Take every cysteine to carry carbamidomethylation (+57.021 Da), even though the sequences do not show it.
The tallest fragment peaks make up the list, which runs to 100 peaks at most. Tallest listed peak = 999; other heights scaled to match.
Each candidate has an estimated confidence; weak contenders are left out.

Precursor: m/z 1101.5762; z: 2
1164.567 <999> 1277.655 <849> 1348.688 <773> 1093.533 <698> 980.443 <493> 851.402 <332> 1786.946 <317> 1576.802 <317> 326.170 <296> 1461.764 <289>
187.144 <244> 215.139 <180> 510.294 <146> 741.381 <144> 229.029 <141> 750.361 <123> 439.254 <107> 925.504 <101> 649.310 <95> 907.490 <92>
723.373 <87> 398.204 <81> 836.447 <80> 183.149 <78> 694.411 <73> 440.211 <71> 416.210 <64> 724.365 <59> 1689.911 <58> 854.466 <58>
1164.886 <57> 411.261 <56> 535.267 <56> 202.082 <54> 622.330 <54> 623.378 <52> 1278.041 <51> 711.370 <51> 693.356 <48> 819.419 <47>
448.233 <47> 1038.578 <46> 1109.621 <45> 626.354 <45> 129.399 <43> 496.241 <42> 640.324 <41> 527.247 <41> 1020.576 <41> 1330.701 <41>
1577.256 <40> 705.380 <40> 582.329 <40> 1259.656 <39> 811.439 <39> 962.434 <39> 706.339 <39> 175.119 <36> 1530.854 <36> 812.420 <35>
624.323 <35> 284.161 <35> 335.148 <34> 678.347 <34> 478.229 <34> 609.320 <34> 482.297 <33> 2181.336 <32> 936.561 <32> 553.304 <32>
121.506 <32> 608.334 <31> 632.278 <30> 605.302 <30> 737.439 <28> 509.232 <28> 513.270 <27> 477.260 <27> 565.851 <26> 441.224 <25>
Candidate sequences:
1. TLSNPLDLALALETTNSLCR (near certain)
Modifications: only the fixed ones; Chemical formula: C93H160N26O33S; Calculated monoisotopic mass: 2201.1362 Da; Bonds covered: 17 of 19; From protein: SURP and G-patch domain-containing protein 2 (SUGP2, Q8IX01); Observed mass: 2201.138 Da; Residues whose order the peaks leave open: T1-L2, S3-N4
Assignments:
175.119: y1
187.144: a2
202.082: internal SN
215.139: b2
284.161: b3-H2O
326.170: internal PLD
335.148: y2
398.204: b4-H2O
416.210: b4
439.254: internal PLDL
440.211: internal NPLD
448.233: y3
496.241: b5-NH3
510.294: internal PLDLA
513.270: b5
535.267: y4
608.334: b6-H2O
609.320: b6-NH3
623.378: internal PLDLAL
626.354: b6
632.278: y5-NH3
649.310: y5
723.373: b7-H2O
724.365: b7-NH3
741.381: b7
750.361: y6
836.447: b8-H2O
851.402: y7
854.466: b8
907.490: b9-H2O
925.504: b9
962.434: y8-H2O
980.443: y8
1020.576: b10-H2O
1038.578: b10
1093.533: y9
1109.621: b11
1164.567: y10
1259.656: y11-H2O
1277.655: y11
1330.701: y12-H2O
1348.688: y12
1461.764: y13
1576.802: y14
1689.911: y15
1786.946: y16

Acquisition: Sample: Homo sapiens. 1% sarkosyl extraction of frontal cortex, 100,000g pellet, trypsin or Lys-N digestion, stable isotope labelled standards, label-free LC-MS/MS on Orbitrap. Recorded for this sample: material: frontal cortex; clinical group: Alzheimer's disease. Protease used: trypsin. Fragmentation was carried out by HCD, with Orbitrap Eclipse as the instrument.